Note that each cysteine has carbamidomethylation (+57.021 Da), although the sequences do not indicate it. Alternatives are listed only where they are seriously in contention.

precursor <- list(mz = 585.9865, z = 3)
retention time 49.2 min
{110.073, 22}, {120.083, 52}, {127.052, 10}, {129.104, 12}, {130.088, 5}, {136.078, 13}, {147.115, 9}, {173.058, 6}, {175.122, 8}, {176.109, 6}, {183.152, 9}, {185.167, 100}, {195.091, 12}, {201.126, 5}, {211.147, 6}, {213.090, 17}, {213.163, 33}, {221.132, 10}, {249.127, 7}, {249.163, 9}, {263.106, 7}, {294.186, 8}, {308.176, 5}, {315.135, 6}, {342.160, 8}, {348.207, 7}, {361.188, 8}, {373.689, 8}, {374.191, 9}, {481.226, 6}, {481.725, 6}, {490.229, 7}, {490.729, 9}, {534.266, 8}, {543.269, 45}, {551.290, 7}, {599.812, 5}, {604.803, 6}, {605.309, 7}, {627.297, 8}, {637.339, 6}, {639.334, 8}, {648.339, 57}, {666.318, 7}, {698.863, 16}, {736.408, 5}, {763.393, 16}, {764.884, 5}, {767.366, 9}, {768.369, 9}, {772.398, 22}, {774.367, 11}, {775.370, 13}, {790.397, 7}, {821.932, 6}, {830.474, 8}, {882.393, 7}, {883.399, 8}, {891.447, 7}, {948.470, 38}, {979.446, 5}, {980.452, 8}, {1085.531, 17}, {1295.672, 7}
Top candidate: LVFTPLHGTGQMLGER
Estimated confidence: 0.99
Elemental formula: C78H126N22O22S; Matched intensity: 64%; Backbone bonds with an ion: 11 of 15; Residues whose order the peaks leave open: G10-L13, G14-E15
Interpreted peaks: [(175.12, "y1"), (361.19, "y3"), (790.40, "y7"), (891.45, "y8"), (948.47, "y9"), (1085.53, "y10"), (543.27, "y10++"), (599.81, "y11++"), (1295.67, "y12"), (648.34, "y12++"), (698.86, "y13++"), (772.40, "y14++"), (821.93, "y15++"), (213.16, "b2"), (534.27, "y10-H2O++"), (639.33, "y12-H2O++"), (763.39, "y14-H2O++"), (185.17, "a2"), (183.15, "PL-CO internal"), (195.09, "HG internal"), (211.15, "PL internal"), (221.13, "FT-CO internal"), (249.13, "FT internal"), (308.18, "LHG internal"), (348.21, "PLH internal"), (110.07, "imm H"), (120.08, "imm F")]
Apparently also in the isolation window: GDIGHFFPDTDEQFK (3+, m/z 584.94): y1 147.12, b2 173.06, y2 294.19, y4 551.29, b6 627.30, y5 666.32, y6 767.37, b7 774.37, y7 882.39, y8 979.45

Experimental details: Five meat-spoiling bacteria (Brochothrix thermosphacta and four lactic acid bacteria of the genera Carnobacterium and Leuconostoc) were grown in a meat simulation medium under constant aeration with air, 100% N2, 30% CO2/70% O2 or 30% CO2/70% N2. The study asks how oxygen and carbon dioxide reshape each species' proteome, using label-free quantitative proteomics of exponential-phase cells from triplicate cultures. Experimental condition: material: bacterial cells; medium: meat simulation medium; time: exponential growth phase. Cleaved with trypsin. Spectra from Q Exactive HF-X, fragmentation method HCD.